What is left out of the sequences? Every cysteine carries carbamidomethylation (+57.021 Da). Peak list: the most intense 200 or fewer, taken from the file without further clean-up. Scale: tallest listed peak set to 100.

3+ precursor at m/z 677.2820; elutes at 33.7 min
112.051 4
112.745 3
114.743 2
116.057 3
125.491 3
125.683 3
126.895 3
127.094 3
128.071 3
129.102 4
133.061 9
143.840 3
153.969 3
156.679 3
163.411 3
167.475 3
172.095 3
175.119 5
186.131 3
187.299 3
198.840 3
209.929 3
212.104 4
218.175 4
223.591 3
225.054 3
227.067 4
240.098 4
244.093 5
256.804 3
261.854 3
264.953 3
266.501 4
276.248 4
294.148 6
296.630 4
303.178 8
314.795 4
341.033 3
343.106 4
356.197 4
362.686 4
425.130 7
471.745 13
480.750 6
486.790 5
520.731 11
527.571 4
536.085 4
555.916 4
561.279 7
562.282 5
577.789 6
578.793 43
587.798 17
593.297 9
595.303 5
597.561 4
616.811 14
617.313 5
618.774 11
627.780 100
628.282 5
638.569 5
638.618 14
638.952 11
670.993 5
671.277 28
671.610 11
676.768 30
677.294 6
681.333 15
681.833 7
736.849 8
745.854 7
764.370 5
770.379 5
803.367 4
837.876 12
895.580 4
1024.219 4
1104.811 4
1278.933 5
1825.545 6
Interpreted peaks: 175.12 y_1; 240.10 b_2-H2O; 616.81 y_10 2+; 617.31 y_10 2+ iso1; 671.28 precursor-H2O 3+; 671.61 precursor-H2O 3+ iso1; 681.33 y_11 2+; 681.83 y_11 2+ iso1; 736.85 y_12-H2O 2+; 745.85 y_12 2+; 764.37 y_6; 803.37 y_13 2+; 837.88 y_14-H3PO4 2+
Possible sequences:
1. QES[Phospho]DEESRPQNTNYPR (good, 90%)
Chemical formula: C78H121N26O36P | Calculated monoisotopic mass: 2028.8174 Da | Precursor error: +3.3 ppm | Matched intensity: 20% | Cleavages seen: 6 of 15 | Protein match: Transcription intermediary factor 1-alpha (Trim24, Q64127) | Position in protein: 743-758 | Species: Mus musculus | Neutral mass: 2028.824 Da

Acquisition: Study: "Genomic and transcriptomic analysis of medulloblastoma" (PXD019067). Material from Mus musculus was analysed. Experimental condition: material: cerebellar neural progenitor cells (primary culture); extract: phosphopeptides. Digestion: trypsin. The instrument was LTQ Orbitrap Elite.